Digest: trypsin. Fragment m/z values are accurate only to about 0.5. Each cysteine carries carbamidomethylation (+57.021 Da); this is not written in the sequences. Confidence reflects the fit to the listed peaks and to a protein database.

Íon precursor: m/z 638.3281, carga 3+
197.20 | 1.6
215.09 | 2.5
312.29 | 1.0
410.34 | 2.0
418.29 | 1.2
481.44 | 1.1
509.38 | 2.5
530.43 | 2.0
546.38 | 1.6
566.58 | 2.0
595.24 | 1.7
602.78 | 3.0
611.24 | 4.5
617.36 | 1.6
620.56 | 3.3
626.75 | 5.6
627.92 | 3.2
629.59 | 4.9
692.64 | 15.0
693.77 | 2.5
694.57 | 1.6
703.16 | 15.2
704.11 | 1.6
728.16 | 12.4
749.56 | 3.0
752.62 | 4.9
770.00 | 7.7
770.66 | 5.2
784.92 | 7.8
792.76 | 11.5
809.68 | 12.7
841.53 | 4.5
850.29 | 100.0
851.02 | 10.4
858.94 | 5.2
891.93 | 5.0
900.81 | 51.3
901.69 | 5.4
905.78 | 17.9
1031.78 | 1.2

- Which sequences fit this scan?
    ITDEAYETFLKNEIAR | 99%

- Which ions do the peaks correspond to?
  215.09 is b2, 530.43 is b5, 692.64 is y11^2, 728.16 is y12^2, 792.76 is y13^2, 850.29 is y14^2, 900.81 is y15^2

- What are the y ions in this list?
  y11, y12, y13, y14 and y15.

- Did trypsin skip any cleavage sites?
  Missed cleavages: 1; C-terminal to K11.

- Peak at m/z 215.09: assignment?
  The ion b2 accounts for m/z 215.09: the first 2 residues (IT), charge 1+.